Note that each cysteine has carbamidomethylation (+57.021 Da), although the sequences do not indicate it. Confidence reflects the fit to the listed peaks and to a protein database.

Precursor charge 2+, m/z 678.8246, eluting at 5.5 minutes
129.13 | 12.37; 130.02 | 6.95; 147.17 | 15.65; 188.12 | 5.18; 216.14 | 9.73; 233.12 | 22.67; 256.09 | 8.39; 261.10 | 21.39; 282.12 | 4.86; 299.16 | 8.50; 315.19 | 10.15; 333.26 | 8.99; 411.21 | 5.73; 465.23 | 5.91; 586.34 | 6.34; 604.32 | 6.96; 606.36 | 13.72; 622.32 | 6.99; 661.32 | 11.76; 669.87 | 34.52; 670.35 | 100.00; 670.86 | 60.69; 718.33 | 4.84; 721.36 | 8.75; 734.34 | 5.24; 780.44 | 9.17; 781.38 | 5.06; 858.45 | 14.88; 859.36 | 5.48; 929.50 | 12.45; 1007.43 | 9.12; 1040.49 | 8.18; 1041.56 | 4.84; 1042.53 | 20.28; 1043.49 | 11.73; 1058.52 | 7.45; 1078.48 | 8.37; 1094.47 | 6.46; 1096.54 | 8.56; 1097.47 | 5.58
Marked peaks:
147.17	y1
333.26	y3
606.36	y6
721.36	y7
858.45	y8
929.50	y9
465.23	y9(2+)
1058.52	y10
586.34	y11(2+)
299.16	b3
129.13	y1-H2O
315.19	y3-H2O
1040.49	y10-H2O
282.12	b3-NH3
411.21	b4-NH3
734.34	b7-NH3
1007.43	b10-NH3
1094.47	b11-NH3
780.44	a8
669.87	parent-H2O(2+)
859.36	y8 13C
Peptide: QGLEAHDGTDSVK (very strong)
PTMs: none
Formula: C55H89N17O23
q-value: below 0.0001
Source protein: Blue (Type 1) copper domain protein (Nmar_1637, A9A1L8)
Position in protein: 383-395
Species: Nitrosopumilus maritimus
Order taken from the database: Q1-G2, G8-D10, S11-V12

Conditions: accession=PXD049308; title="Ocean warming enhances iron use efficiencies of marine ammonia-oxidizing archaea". This sample is of Nitrosopumilus maritimus SCM1 origin. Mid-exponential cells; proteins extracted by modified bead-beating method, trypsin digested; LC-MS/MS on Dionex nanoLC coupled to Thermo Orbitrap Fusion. Experimental condition: strain: SCM1; material: whole cells; medium: trace metal clean medium with 1 mM ammonia. Cleavage enzyme: trypsin. The instrument used was Orbitrap Fusion. Fragment tolerance: 0.5 m/z.